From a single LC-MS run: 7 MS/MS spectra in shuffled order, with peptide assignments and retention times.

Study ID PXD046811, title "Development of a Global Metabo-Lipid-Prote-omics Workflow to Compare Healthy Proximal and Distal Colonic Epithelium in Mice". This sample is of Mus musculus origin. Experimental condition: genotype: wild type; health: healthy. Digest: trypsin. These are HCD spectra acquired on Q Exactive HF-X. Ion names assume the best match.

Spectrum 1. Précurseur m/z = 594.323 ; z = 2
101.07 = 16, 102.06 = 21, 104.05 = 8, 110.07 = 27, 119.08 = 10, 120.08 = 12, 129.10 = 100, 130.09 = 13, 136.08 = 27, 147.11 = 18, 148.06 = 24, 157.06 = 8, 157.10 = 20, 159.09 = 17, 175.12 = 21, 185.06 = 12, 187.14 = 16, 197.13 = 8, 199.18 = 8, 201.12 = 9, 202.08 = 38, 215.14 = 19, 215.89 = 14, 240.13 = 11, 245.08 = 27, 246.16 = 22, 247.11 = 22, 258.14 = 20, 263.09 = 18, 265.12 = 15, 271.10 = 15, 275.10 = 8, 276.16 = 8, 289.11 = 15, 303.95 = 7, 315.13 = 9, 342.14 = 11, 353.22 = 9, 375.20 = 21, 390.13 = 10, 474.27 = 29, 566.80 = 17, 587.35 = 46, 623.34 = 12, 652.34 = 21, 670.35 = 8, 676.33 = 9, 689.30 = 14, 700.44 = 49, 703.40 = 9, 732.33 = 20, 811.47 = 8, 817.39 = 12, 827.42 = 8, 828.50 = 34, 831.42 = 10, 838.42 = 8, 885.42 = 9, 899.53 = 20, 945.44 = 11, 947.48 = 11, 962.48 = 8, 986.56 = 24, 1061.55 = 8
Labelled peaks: 175.12: y1 | 246.16: y2 | 375.20: y3 | 474.27: y4 | 587.35: y5 | 700.44: y6 | 828.50: y7 | 899.53: y8 | 986.56: y9 | 202.08: b2 | 289.11: b3 | 811.47: y7-17 | 185.06: b2-17 | 271.10: b3-18 | 342.14: b4-18 | 101.07: Imm-Q | 102.06: Imm-E
Proposed peptide: SNSAQLLVEAR - 0.99
tR = 57.9 min

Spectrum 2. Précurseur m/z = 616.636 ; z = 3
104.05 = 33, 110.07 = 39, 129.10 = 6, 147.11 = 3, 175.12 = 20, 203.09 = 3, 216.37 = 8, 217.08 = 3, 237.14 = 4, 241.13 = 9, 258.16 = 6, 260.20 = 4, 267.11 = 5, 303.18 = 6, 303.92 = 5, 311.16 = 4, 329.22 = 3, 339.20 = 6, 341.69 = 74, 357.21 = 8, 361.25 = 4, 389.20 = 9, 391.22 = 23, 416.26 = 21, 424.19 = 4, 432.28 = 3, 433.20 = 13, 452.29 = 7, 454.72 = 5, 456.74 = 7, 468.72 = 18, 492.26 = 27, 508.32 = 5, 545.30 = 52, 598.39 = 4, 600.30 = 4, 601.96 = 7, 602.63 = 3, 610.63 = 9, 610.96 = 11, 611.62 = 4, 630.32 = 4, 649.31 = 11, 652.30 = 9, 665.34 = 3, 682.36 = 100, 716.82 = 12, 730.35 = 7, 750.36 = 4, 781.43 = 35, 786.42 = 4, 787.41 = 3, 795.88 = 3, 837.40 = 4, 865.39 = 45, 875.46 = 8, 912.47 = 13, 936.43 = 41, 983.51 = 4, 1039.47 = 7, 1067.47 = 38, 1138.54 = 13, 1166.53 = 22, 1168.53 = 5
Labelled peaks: 175.12: y1 | 303.18: y2 | 416.26: y3 | 545.30: y4 | 682.36: y5 | 341.69: y5^2 | 781.43: y6 | 391.22: y6^2 | 912.47: y7 | 456.74: y7^2 | 983.51: y8 | 492.26: y8^2 | 600.30: y10^2 | 730.35: y12^2 | 795.88: y13^2 | 258.16: b2 | 389.20: b3 | 649.31: b5 | 750.36: b6 | 865.39: b7 | 433.20: b7^2 | 936.43: b8 | 468.72: b8^2 | 1067.47: b9 | 1166.53: b10 | 652.30: b11^2 | 716.82: b12^2 | 837.40: b14^2 | 665.34: y5-17 | 241.13: b2-17 | 424.19: b7-18^2 | 1039.47: a9 | 1138.54: a10 | 610.63: prec-18^3 | 610.96: prec-17^3 | 203.09: internal AM | 217.08: internal TD | 237.14: internal VH | 267.11: internal HE | 104.05: Imm-M | 110.07: Imm-H
Proposed peptide: TRMPYTDAMVHEIQR - 0.99
tR = 64.5 min

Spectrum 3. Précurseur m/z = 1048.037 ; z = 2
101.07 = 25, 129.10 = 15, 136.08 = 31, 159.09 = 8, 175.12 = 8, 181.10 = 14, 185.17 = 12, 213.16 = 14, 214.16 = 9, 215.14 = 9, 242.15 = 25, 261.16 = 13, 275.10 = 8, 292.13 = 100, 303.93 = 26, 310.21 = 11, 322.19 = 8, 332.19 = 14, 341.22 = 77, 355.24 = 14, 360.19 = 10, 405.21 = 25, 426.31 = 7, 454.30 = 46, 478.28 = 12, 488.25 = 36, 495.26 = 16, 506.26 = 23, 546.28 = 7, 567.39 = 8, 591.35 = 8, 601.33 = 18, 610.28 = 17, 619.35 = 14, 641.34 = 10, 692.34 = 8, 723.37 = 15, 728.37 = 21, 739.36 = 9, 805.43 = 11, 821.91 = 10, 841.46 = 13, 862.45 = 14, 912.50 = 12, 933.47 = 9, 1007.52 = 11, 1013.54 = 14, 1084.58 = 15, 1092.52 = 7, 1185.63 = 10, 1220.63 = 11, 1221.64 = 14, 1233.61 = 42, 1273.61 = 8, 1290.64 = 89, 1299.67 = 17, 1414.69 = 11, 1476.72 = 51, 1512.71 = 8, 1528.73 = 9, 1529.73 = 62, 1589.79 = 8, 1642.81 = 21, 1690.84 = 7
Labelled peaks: 261.16: y2 | 332.19: y3 | 495.26: y4 | 610.28: y5 | 723.37: y6 | 1007.52: y9 | 1233.61: y11 | 1290.64: y12 | 1476.72: y13 | 1589.79: y14 | 1690.84: y15 | 292.13: b2 | 405.21: b3 | 506.26: b4 | 619.35: b5 | 805.43: b6 | 862.45: b7 | 129.10: y1-18 | 933.47: y8-17 | 1273.61: y12-17 | 275.10: b2-17 | 488.25: b4-18 | 601.33: b5-18 | 591.35: a5 | 214.16: internal QI-28 | 215.14: internal IT | 242.15: internal QI | 341.22: internal NIL | 101.07: Imm-Q | 136.08: Imm-Y | 159.09: Imm-W
Proposed peptide: YQITLWGPEGNILDYANK - 0.90
tR = 107.5 min

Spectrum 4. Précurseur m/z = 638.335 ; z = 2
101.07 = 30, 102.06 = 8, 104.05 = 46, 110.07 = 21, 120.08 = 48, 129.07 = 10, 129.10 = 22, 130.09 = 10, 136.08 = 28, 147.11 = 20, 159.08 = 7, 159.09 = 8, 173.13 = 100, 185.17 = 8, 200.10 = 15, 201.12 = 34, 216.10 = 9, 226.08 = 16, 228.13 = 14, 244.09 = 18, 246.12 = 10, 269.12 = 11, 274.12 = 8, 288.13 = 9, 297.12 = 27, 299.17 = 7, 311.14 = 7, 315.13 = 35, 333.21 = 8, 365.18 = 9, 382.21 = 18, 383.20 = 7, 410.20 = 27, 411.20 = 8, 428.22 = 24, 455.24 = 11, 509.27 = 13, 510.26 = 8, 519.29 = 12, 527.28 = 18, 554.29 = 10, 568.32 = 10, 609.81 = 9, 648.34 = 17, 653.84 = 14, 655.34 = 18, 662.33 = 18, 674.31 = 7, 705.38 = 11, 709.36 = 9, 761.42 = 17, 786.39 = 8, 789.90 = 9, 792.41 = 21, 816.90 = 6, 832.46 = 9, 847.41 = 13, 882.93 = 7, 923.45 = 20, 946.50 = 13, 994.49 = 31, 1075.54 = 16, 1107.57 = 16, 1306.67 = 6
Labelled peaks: 147.11: y1 | 333.21: y3 | 519.29: y4 | 648.34: y5 | 761.42: y6 | 832.46: y7 | 946.50: y8 | 1075.54: y9 | 201.12: b2 | 129.10: y1-18 | 130.09: y1-17 | 173.13: a2 | 297.12: internal ENA-18 | 299.17: internal NAI | 315.13: internal ENA | 428.22: internal LENA | 102.06: Imm-E | 159.09: Imm-W
Proposed peptide: SLENAIEWSVK - 0.99
tR = 83.7 min

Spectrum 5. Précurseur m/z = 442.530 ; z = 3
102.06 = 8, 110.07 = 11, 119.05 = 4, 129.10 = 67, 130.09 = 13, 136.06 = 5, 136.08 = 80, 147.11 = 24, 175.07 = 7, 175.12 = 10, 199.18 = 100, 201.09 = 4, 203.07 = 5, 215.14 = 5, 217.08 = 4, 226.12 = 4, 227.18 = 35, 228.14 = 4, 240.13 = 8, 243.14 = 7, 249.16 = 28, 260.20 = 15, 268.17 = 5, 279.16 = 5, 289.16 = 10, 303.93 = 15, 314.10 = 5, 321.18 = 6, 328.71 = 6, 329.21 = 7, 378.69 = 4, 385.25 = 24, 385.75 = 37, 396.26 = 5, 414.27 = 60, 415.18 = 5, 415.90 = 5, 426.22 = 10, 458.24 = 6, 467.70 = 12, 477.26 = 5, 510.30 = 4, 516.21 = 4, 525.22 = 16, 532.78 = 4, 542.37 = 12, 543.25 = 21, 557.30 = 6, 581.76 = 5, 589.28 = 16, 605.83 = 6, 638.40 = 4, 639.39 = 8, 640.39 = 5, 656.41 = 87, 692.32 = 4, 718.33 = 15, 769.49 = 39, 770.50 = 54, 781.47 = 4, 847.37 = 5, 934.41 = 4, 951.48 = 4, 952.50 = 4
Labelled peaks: 175.12: y1 | 289.16: y2 | 426.22: y3 | 589.28: y4 | 718.33: y5 | 847.37: y6 | 934.41: y7 | 467.70: y7^2 | 525.22: y8^2 | 581.76: y9^2 | 415.18: y6-18^2 | 516.21: y8-18^2 | 249.16: a2 | 102.06: Imm-E | 110.07: Imm-H | 136.08: Imm-Y
Proposed peptide: YLDSEEYHNR - 0.99
Probable second peptide in the scan: LLNKPGLK (2+, m/z 441.79): 147.11: y1 | 227.18: b2 | 260.20: y2 | 414.27: y4 | 542.37: y5 | 656.41: y6 | 769.49: y7
tR = 34.6 min

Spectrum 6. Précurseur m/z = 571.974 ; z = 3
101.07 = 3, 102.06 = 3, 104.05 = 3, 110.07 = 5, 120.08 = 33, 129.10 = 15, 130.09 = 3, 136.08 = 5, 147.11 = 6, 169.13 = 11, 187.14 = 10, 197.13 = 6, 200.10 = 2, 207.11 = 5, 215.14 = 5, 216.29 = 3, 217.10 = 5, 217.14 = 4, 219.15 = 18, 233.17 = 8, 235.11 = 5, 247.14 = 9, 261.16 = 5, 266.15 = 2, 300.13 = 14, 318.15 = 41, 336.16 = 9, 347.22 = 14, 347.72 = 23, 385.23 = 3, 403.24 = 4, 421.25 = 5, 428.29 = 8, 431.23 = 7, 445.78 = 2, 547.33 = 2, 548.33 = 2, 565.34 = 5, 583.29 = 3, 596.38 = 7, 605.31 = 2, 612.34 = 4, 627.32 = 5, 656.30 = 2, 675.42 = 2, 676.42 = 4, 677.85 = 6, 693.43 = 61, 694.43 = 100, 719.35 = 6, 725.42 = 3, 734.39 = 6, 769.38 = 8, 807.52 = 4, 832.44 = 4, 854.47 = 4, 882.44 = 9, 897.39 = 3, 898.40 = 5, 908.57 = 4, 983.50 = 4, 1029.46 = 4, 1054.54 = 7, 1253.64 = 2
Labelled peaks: 147.11: y1 | 612.34: y5 | 725.42: y6 | 854.47: y7 | 983.50: y8 | 1054.54: y9 | 1253.64: y11 | 627.32: y11^2 | 677.85: y12^2 | 734.39: y13^2 | 247.14: b2 | 129.10: y1-18 | 130.09: y1-17 | 421.25: y3-17 | 583.29: y10-17^2 | 219.15: a2 | 101.07: Imm-Q | 102.06: Imm-E | 120.08: Imm-F | 136.08: Imm-Y
Proposed peptide: VFLTAQAEELSSYKK - 0.99
Probable second peptide in the scan: FSTIPPAPLAK (2+, m/z 571.33): 235.11: b2 | 336.16: b3 | 428.29: y4 | 596.38: y6 | 693.43: y7
tR = 71.9 min

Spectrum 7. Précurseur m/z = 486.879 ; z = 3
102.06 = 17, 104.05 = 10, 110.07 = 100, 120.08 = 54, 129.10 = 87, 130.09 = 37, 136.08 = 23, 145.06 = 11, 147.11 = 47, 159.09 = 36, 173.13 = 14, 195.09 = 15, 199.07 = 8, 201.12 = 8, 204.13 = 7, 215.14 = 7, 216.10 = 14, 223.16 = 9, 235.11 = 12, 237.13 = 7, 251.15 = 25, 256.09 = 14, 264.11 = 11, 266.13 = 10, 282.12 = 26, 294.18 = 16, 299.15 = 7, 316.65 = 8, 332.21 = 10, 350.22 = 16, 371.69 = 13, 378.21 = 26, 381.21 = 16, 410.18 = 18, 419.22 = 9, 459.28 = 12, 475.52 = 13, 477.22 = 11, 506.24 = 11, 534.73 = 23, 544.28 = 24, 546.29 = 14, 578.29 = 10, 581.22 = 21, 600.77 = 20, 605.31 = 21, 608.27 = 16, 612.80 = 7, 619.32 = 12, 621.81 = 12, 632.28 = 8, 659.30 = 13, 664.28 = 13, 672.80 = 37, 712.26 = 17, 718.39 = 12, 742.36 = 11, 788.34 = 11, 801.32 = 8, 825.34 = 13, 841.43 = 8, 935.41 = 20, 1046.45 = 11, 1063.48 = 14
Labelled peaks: 147.11: y1 | 581.22: y4 | 712.26: y5 | 825.34: y6 | 477.22: y7^2 | 534.73: y8^2 | 608.27: y9^2 | 672.80: y10^2 | 129.10: y1-18 | 130.09: y1-17 | 664.28: y10-17^2 | 216.10: a2 | 102.06: Imm-E | 104.05: Imm-M | 120.08: Imm-F
Proposed peptide: NEFDKLMC[Carbamidomethyl]NC[Carbamidomethyl]K - 0.99
tR = 61.2 min